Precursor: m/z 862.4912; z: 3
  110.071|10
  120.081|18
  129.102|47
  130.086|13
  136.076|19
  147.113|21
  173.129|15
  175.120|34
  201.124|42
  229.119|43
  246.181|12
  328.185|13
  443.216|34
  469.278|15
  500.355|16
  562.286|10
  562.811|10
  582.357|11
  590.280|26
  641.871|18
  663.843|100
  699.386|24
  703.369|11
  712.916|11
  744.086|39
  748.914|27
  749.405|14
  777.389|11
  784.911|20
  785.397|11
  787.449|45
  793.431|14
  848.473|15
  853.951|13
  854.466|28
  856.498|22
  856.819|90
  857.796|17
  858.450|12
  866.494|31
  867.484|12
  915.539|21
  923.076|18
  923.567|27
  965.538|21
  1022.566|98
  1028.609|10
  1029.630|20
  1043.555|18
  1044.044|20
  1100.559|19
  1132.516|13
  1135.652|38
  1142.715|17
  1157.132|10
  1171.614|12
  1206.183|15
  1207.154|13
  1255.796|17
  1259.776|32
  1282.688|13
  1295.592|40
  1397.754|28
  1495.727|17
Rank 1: ILEGVRGENRSDIEFLKELIVR
Confidence in the match: fairly high, 90%
Next best: none
Formula: C114H193N33O35; Mass error: +7.0 ppm; Cleavages seen: 8 of 21; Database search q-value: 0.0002; Taxon: Methanococcus maripaludis; Observed mass: 2584.452 Da
Annotated peaks: 175.12 (y1), 500.36 (y4), 1259.78 (y10), 866.49 (y14^2), 744.09 (y19^3), 854.47 (b8), 562.81 (b10^2), 663.84 (b12^2), 784.91 (b14^2), 858.45 (b15^2), 1043.56 (b18^2), 1206.18 (b21^2), 1171.61 (y20-NH3^2), 856.50 (prec-H2O^3), 856.82 (prec-NH3^3), 120.08 (immonium F)

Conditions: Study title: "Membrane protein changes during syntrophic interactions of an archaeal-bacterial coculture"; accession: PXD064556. The study's record names Nitratidesulfovibrio vulgaris str. Hildenborough and Methanococcus maripaludis S2. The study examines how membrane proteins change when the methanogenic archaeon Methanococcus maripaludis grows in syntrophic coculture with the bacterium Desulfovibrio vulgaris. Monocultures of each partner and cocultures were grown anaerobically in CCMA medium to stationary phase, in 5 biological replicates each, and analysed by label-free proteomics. Recorded for this sample: treatment: monoculture; material: whole cells; medium: CCMA medium, anaerobic, 37 °C; time: stationary phase. The protease here was trypsin. Mass spectrometer: Orbitrap Exploris 480. Fragmentation method: HCD.